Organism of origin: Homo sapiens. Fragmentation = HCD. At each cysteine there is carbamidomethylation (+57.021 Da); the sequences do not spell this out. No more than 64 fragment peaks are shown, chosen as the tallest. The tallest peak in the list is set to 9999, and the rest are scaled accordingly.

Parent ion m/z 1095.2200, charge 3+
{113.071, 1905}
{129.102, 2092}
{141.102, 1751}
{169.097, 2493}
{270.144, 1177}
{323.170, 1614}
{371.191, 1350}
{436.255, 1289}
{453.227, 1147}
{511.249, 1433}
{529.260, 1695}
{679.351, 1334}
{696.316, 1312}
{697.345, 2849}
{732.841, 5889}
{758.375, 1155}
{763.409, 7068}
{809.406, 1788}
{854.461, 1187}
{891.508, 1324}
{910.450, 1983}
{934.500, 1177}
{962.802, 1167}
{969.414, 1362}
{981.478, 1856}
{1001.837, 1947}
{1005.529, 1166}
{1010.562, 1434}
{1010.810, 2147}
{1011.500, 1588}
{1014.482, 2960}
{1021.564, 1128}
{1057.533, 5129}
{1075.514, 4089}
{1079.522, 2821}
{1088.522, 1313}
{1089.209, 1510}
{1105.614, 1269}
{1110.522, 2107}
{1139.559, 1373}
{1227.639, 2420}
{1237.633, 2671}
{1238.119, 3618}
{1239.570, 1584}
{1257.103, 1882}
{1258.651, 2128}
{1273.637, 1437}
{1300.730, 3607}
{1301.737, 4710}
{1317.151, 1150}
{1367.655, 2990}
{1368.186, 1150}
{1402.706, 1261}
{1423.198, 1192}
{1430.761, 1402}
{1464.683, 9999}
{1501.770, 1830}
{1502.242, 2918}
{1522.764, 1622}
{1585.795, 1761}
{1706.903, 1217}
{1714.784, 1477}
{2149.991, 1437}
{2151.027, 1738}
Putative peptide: [Acetyl]-APAPTATSAPVKPGPALSYPQEEATLNEMFR, probability 0.90
Elemental formula: C146H227N37O47S
Calculated mass: 3282.6231 Da
Error: +4.6 ppm
Intensity explained: 44%
Cleavages seen: 15 of 30
Protein match: Dickkopf-related protein 3 (DKK3, Q9UBP4)
Position in protein: 22-52
Observed mass: 3282.638 Da
Fragment ions: 453.227 -> y3, 696.316 -> y5, 809.406 -> y6, 910.450 -> y7, 981.478 -> y8, 1110.522 -> y9, 1239.570 -> y10, 1464.683 -> y12, 732.841 -> y12^2, 1714.784 -> y14, 2149.991 -> y19, 1075.514 -> y19^2, 1139.559 -> y20^2, 1237.633 -> y22^2, 1402.706 -> y26^2, 1501.770 -> y28^2, 1585.795 -> y30^2, 1057.533 -> y30^3, 1238.119 -> b25^2, 1089.209 -> precursor-H2O^3, 270.144 -> int. APT, 323.170 -> int. PGPA, 371.191 -> int. PTAT, 436.255 -> int. PGPAL, 529.260 -> int. PTATSA